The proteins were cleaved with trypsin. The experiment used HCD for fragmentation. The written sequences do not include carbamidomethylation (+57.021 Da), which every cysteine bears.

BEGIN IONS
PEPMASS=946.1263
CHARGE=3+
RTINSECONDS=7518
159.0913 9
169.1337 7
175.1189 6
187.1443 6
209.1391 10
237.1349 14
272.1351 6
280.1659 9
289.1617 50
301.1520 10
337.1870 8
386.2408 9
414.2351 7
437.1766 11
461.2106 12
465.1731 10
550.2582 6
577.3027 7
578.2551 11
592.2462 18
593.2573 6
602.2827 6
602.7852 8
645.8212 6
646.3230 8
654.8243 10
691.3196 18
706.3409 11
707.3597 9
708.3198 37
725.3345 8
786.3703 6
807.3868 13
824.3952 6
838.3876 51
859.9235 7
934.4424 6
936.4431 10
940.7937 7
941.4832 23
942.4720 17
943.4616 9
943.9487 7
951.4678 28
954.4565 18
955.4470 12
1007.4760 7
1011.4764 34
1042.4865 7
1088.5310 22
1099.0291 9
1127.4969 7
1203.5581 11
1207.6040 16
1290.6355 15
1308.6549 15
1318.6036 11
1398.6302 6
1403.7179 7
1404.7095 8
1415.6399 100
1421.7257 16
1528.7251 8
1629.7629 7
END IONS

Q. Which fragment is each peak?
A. [(175.1189, "y1 +R"), (289.1617, "y2 +N"), (461.2106, "y4 +GD"), (592.2462, "y5 +M"), (691.3196, "y6 +V"), (838.3876, "y7 +F"), (951.4678, "y8 +L"), (1088.5310, "y9 +H"), (1203.5581, "y10 +D"), (602.2827, "y10++"), (1318.6036, "y11 +D"), (1415.6399, "y12 +P"), (708.3198, "y12++"), (1528.7251, "y13 +I"), (1629.7629, "y14 +T"), (301.1520, "b3 +KGD"), (414.2351, "b4 +I"), (577.3027, "b5 +Y"), (706.3409, "b6 +E"), (807.3868, "b7 +T"), (954.4565, "b8 +F"), (1011.4764, "b9 +G"), (1207.6040, "b11 +PV"), (1308.6549, "b12 +T"), (654.8243, "b12++"), (1421.7257, "b13 +I"), (943.4616, "b17++"), (272.1351, "y2-NH3"), (934.4424, "y8-NH3"), (1398.6302, "y12-NH3"), (936.4431, "b8-H2O"), (1290.6355, "b12-H2O"), (645.8212, "b12-H2O++"), (646.3230, "b12-NH3++"), (1403.7179, "b13-H2O"), (1404.7095, "b13-NH3"), (386.2408, "a4"), (465.1731, "internal-PDDH"), (578.2551, "internal-PDDHL"), (602.7852, "y10++ isotope")]

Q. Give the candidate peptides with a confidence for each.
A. KGDIYETFGPVTIPDDHLFVMGDNR, 99%

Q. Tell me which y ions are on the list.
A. y1, y2, y4, y5, y6, y7, y8, y9, y10, y11, y12, y13 and y14.

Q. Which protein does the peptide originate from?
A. Signal peptidase I (B9G79_14255, A0A1Z3NB23, Bdellovibrio bacteriovorus), residues 185 to 209.

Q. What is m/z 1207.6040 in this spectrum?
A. The peak at m/z 1207.6040 is the ion b11, which here means the first 11 residues (KGDIYETFGPV), charge 1+.

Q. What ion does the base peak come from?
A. The peak at m/z 1415.6399 is y12: the last 12 residues (PDDHLFVMGDNR), charge 1+.